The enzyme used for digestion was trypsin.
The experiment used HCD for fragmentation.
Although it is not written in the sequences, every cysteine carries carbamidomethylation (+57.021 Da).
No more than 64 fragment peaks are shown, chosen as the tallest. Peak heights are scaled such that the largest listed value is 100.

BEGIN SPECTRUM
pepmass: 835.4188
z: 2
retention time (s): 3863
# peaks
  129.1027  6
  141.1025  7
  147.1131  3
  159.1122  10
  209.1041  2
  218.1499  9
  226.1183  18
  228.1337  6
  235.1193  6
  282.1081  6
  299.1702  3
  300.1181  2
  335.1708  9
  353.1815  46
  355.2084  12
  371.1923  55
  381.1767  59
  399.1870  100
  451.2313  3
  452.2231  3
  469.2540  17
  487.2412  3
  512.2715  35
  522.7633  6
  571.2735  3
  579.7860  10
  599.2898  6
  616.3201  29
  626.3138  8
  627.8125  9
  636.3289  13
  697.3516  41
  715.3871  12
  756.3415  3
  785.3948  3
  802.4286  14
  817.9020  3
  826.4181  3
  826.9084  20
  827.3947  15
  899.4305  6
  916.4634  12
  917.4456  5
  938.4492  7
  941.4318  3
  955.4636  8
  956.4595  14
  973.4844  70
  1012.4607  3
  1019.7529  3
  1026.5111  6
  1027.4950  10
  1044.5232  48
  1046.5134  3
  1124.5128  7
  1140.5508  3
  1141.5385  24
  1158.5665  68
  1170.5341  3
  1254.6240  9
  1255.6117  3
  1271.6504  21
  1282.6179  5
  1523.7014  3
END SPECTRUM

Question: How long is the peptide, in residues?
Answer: It contains 16 residues.

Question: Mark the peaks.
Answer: 129.1027 is y1-H2O, 147.1131 is y1, 209.1041 is internal-HA, 218.1499 is y2, 228.1337 is internal-LN, 282.1081 is b3-H2O, 299.1702 is internal-LNA, 300.1181 is b3, 355.2084 is y3, 371.1923 is a4, 381.1767 is b4-H2O, 399.1870 is b4, 452.2231 is y4-NH3, 469.2540 is y4, 487.2412 is y9 2+, 512.2715 is b5, 522.7633 is y10 2+, 571.2735 is y11-NH3 2+, 579.7860 is y11 2+, 599.2898 is y5-NH3, 616.3201 is y5, 626.3138 is b6, 627.8125 is y12-NH3 2+, 636.3289 is y12 2+, 697.3516 is b7, 715.3871 is y6, 785.3948 is y7-NH3, 826.4181 is precursor-H2O 2+, 826.9084 is precursor-NH3 2+, 899.4305 is y8-NH3, 916.4634 is y8, 956.4595 is y9-NH3, 973.4844 is y9, 1026.5111 is y10-H2O, 1027.4950 is y10-NH3, 1044.5232 is y10, 1140.5508 is y11-H2O, 1141.5385 is y11-NH3, 1158.5665 is y11, 1254.6240 is y12-NH3, 1271.6504 is y12

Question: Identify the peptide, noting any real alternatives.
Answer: (pyro)-QTSVLNAGNSVFNHAK
Match confidence: secure

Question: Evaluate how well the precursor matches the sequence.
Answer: Calculated m/z: 835.4183; error: +0.6 ppm.

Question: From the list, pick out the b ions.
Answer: b3, b4, b5, b6 and b7.

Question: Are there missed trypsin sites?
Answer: None.

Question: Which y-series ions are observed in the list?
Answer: y1, y2, y3, y4, y5, y6, y8, y9, y10, y11 and y12.